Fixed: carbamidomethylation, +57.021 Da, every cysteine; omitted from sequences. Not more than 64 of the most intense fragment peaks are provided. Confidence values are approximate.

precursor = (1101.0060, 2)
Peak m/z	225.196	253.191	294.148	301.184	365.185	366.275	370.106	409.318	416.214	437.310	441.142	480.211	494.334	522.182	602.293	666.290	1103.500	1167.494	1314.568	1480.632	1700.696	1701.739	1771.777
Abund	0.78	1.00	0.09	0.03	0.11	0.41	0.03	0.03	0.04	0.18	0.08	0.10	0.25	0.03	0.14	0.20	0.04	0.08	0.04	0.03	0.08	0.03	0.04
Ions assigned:
- 253.191: b2
- 225.196: a2
- 366.275: b3
- 494.334: b5
- 666.290: y5
- 437.310: b4
- 602.293: y5-CH4SO
- 365.185: y3
- 480.211: y4
- 294.148: y2
- 1700.696: y14-CH4SO
- 1167.494: y9
- 1103.500: y9-CH4SO
- 416.214: y4-CH4SO
- 1314.568: y10
- 301.184: y3-CH4SO
- 409.318: a4
Match: (+26)-LLLAGYDDFNCNIWDAM(ox)K
Estimated confidence: good
Other possibilities: none
Error: +0.2 ppm
Cleavages seen: 10 of 17
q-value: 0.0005
Protein's organism: Mus musculus
Measured neutral mass: 2199.997 Da
Order not shown by the fragments: L1-L2, Y6-D8, N10-I13, M17-K18

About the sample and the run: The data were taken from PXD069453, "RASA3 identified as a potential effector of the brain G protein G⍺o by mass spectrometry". The biological material was derived from Mus musculus. Sample details: material: whole brain lysate immunoprecipitate; treatment: anti-Gαo IP, GDP; dose: 100 µM nucleotide; extract: gel plug in-gel tryptic digest. Enzyme used for proteolysis: trypsin. The instrument was Q Exactive Plus.